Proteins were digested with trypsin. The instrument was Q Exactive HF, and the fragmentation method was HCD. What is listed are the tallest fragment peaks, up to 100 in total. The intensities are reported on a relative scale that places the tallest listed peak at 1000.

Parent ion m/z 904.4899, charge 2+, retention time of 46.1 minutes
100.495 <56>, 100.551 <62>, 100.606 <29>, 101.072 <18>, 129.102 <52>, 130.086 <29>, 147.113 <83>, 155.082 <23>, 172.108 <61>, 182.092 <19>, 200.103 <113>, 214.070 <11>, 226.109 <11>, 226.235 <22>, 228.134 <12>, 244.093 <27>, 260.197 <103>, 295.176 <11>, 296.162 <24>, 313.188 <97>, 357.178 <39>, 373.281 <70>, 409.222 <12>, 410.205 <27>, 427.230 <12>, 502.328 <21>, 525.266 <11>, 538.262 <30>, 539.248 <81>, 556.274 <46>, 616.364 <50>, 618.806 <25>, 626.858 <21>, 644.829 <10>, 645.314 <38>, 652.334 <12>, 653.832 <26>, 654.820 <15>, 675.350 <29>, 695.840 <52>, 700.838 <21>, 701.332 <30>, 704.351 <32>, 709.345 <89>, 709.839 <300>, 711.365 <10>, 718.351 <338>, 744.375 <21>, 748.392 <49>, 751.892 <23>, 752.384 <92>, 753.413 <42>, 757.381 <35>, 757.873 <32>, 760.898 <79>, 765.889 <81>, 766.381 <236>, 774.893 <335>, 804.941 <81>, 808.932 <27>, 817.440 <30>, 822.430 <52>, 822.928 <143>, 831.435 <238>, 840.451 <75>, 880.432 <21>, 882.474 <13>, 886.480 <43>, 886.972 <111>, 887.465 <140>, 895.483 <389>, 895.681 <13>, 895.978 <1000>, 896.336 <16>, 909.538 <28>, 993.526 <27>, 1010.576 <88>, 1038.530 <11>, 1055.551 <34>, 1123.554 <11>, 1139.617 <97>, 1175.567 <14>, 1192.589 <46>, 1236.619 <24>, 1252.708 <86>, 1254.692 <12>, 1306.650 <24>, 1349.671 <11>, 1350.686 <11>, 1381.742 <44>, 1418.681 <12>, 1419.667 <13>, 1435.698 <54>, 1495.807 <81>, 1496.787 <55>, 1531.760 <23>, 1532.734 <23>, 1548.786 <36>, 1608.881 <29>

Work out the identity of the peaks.
895.978: prec-17^2
895.483: prec-18^2
718.351: b12^2
774.893: b13^2
709.839: b12-17^2
831.435: b14^2
766.381: b13-17^2
822.928: b14-17^2
200.103: b2
260.197: y2
1139.617: y9
313.188: b3
709.345: b12-18^2
1010.576: y8
1252.708: y10
147.113: y1
765.889: b13-18^2
1495.807: y12
539.248: b5-17
804.941: y13^2
840.451: y14^2
373.281: y3
172.108: a2
1435.698: b12
129.102: y1-18
822.430: b14-18^2
616.364: y5
748.392: y12^2
556.274: b5
1381.742: y11
357.178: int. LNE
645.314: b11-17^2
1548.786: b13
1055.551: b9
538.262: b5-18
1608.881: y13
130.086: y1-17
909.538: y7
410.205: b4-17
244.093: int. NE
653.832: b11^2
296.162: b3-17
1306.650: b11
1531.760: b13-17
502.328: y4
626.858: y10^2
182.092: b2-18
101.072: a1
1175.567: b10-17
228.134: int. LN
409.222: b4-18
652.334: b6-17
1418.681: b12-17
427.230: b4
295.176: b3-18
1038.530: b9-17
644.829: b11-18^2

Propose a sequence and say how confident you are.
QALNEIETRHNEIIK
Certainty: firm, 99%

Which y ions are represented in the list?
y1, y2, y3, y4, y5, y7, y8, y9, y10, y11, y12, y13 and y14.